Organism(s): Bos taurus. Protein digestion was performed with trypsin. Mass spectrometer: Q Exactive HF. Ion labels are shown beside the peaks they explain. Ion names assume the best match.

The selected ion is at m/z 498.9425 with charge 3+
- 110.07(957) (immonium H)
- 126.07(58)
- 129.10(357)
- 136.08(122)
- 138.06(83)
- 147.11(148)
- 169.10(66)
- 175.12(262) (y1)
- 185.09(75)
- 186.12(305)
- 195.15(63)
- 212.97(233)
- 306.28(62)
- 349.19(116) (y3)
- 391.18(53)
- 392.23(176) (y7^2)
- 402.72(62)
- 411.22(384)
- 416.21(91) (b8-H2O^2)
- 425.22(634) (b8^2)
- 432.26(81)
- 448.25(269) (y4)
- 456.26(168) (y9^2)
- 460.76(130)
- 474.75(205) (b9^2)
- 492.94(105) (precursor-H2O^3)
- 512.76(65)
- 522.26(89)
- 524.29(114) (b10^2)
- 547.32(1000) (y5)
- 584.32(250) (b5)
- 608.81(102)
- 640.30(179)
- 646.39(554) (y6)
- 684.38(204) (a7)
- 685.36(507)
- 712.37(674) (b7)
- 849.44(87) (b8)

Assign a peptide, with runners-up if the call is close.
RLAQDGAHVVVSSR [99%]

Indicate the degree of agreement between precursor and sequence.
Against the calculated m/z of 498.9427, the error is -0.4 ppm.